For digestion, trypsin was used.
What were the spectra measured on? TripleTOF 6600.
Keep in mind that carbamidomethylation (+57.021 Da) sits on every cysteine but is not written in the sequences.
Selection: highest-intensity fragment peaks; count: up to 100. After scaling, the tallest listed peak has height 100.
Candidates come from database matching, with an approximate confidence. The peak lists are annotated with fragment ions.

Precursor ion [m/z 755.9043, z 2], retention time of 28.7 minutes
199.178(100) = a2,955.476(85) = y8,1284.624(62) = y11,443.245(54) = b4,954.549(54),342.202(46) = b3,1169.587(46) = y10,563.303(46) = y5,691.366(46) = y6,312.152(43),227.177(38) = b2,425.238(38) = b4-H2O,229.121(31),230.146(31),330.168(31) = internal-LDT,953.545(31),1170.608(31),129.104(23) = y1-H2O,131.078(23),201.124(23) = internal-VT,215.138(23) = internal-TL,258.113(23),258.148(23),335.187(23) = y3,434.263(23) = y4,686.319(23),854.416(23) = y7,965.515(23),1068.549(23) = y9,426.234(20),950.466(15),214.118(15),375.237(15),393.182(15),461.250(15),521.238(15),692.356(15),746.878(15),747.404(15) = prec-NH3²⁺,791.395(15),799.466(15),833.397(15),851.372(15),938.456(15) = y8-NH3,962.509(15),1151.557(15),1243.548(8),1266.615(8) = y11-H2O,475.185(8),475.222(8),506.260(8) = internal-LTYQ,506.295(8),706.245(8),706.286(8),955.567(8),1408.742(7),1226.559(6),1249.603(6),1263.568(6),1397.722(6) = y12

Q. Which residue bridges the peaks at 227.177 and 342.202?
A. It works out to 115.025, which fits aspartate (D) (residue mass 115.027).

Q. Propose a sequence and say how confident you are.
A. LLDTLTYQEVTSK
Probability correct: 0.99

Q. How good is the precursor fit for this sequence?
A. Against the calculated m/z of 755.9036, the error is +0.9 ppm.

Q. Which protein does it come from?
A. UMP kinase (LOC101495896, A0A1S2YFA0), residues 266 to 278.

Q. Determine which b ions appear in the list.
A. b2, b3 and b4.

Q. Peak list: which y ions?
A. y3, y4, y5, y6, y7, y8, y9, y10, y11 and y12.